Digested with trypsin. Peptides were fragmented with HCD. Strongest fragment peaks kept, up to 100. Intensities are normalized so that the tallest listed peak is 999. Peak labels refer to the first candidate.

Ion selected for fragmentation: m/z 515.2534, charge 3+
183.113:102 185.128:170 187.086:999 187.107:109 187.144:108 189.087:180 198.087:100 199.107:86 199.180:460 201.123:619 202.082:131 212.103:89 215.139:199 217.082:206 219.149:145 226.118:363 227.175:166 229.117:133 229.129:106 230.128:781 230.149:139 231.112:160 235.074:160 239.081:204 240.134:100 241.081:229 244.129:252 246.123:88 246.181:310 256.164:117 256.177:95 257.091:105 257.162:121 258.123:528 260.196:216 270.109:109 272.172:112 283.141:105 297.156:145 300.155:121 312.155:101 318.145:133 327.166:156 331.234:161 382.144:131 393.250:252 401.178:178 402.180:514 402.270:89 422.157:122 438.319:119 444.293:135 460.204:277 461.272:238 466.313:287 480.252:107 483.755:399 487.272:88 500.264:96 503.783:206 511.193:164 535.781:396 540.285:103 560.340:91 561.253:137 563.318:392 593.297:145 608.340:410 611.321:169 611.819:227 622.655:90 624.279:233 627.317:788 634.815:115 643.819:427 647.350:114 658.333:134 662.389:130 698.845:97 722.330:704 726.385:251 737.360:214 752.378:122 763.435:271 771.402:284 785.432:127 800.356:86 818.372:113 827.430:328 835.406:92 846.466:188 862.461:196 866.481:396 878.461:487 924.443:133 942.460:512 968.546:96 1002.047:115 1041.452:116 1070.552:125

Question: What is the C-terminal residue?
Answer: Lysine (K).

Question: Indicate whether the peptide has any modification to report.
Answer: Yes, record oxidation on M10.

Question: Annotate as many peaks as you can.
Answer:
a2 230.128
y2 246.181
b2 258.123
SM(+15.99)F internal 382.144
y3 393.250
b7-NH3++ 401.178
TDKD internal 460.204
y9-CH4SO++ 503.783
y9++ 535.781
y4 540.285
y5-CH4SO 563.318
y10++ 593.297
y11-CH4SO++ 611.819
y5 627.317
y11-H2O++ 634.815
y11++ 643.819
y6-CH4SO 662.389
y6 726.385
y7-CH4SO 763.435
b7-H2O 800.356
b7 818.372
y7 827.430
y8-CH4SO 878.461
y8-H2O 924.443
y8 942.460
y9 1070.552

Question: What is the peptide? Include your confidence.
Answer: AWTDKDTVSM(+15.99)FVK
Reliability: very high
Close rivals: nothing close

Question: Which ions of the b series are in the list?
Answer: b2 and b7.